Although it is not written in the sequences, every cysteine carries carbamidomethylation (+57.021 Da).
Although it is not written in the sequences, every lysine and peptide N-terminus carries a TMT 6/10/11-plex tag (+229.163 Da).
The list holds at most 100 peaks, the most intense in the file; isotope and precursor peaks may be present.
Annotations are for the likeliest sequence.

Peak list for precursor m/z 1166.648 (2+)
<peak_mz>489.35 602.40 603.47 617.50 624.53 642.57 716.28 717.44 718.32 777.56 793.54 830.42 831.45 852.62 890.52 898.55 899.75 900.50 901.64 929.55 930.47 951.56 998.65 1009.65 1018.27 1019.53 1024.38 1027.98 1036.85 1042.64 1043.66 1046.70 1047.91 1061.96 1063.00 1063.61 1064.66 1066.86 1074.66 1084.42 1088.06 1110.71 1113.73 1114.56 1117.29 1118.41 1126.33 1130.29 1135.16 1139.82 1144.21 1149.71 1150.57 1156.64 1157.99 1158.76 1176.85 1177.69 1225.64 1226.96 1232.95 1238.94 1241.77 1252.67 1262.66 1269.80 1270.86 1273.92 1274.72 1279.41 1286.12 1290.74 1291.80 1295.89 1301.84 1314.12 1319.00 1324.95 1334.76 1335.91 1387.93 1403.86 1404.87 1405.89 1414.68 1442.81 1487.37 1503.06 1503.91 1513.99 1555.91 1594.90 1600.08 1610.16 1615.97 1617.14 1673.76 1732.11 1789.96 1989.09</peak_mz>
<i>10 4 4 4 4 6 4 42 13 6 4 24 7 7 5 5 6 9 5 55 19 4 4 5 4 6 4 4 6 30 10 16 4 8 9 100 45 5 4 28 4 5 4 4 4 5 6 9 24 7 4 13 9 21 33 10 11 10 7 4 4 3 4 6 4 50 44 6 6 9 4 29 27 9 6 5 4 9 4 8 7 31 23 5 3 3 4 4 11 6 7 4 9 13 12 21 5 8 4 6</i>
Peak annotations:
- y3, 624.53
- y5, 852.62
- y7, 1063.61
- y8, 1176.85
- y9, 1290.74
- y10, 1403.86
- y12, 1615.97
- b3, 489.35
- b4, 602.40
- b5, 717.44
- b6, 830.42
- b7, 929.55
- b8, 1042.64
- b9, 1156.64
- b10, 1269.80
- b13, 1594.90
- b16++, 1084.42
- b10-NH3, 1252.67
- a10, 1241.77
- precursor-H2O++, 1157.99
- b5 M+1, 718.32
- b6 M+1, 831.45
- b7 M+1, 930.47
- b8 M+1, 1043.66
- y7 M+1, 1064.66
- y8 M+1, 1177.69
- b10 M+1, 1270.86
- y9 M+1, 1291.80
- y10 M+1, 1404.87
Candidate sequences:
  DGSIDLVINLPNNNTKF: confident
PTMs: only the fixed ones
Molecular formula: C98[13C]8H172N24[15N]2O32
Intensity explained: 61%
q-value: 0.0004
Protein's organism: Rattus norvegicus
Neutral mass: 2331.281 Da
Peptide ends: one end was not made by the enzyme
Order taken from the database: D1-S3, P11-N12, T15-K16

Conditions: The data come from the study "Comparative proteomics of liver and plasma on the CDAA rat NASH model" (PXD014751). Organism(s): Rattus norvegicus. Conditions of this sample: strain: Han Wistar (RjHan:WI); time: 12 weeks on diet; diet: CDAA and CSAA animals mixed in one TMT plex. Proteins were digested with trypsin. How were the spectra acquired? On Orbitrap Fusion Lumos, using CID. Expect fragment mass errors of up to 0.5 m/z.